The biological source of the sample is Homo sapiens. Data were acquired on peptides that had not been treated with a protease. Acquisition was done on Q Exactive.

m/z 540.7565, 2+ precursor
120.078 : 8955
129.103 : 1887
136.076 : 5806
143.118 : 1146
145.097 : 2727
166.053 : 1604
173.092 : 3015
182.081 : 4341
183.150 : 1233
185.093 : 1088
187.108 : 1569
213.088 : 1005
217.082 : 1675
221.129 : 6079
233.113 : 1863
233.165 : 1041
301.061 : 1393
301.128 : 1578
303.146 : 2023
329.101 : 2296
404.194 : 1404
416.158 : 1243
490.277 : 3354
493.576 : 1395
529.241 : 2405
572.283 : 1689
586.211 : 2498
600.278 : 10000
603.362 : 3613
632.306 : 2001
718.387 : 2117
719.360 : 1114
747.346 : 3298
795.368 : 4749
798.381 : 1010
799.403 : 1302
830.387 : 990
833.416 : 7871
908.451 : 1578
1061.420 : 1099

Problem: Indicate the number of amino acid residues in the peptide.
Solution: Its length is 9 residues.

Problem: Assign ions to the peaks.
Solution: 600.278 (b5), 136.076 (imm(Y)), 747.346 (b6), 529.241 (b4), 233.113 (y2), 572.283 (a5), 301.128 (b2), 416.158 (b3), 830.387 (b7-H2O)

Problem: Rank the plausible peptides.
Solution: HYDLAFTDV (prob. 99%)
Likely co-fragmented peptide: TFDDLPARF/2 at m/z 541.27, with 490.277 (y4), 603.362 (y5), 718.387 (y6), 833.416 (y7)